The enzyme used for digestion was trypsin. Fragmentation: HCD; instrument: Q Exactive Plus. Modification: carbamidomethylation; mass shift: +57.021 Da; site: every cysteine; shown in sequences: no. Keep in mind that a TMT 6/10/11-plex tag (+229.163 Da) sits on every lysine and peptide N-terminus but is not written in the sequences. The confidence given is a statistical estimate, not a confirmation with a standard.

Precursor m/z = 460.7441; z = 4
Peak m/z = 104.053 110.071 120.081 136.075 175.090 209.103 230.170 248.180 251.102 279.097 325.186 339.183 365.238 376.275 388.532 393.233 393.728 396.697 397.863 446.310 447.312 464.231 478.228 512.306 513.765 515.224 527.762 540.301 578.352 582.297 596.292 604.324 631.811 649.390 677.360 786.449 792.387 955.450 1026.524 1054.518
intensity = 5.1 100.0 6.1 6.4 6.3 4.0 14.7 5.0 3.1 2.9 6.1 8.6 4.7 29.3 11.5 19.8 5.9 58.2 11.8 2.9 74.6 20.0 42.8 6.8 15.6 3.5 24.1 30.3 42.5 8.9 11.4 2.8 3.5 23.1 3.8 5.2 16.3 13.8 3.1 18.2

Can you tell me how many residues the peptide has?
11 residues.

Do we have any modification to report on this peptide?
No, nothing to report.

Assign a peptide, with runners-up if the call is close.
YFHDYVHAMAK
Confidence in the match: 0.99

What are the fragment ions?
* 376.275 = y1
* 447.312 = y2
* 578.352 = y3
* 649.390 = y4
* 786.449 = y5
* 393.728 = y5^2+
* 393.233 = b1
* 540.301 = b2
* 677.360 = b3
* 339.183 = b3^2+
* 792.387 = b4
* 396.697 = b4^2+
* 955.450 = b5
* 478.228 = b5^2+
* 1054.518 = b6
* 527.762 = b6^2+
* 596.292 = b7^2+
* 397.863 = b7^3+
* 631.811 = b8^2+
* 365.238 = a1
* 512.306 = a2
* 1026.524 = a6
* 209.103 = int. HA
* 251.102 = int. DY-CO
* 279.097 = int. DY
* 515.224 = int. HDYV
* 104.053 = immonium M
* 110.071 = immonium H
* 120.081 = immonium F
* 136.075 = immonium Y
* 230.170 = whole tag

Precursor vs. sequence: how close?
Theoretical m/z = 460.7459, thus error = -3.8 ppm.

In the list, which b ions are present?
b1, b2, b3, b4, b5, b6, b7 and b8.

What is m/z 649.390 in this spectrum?
Ion y4 is the peak at m/z 649.390: the last 4 residues (AMAK), charge 1+.

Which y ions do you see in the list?
y1, y2, y3, y4 and y5.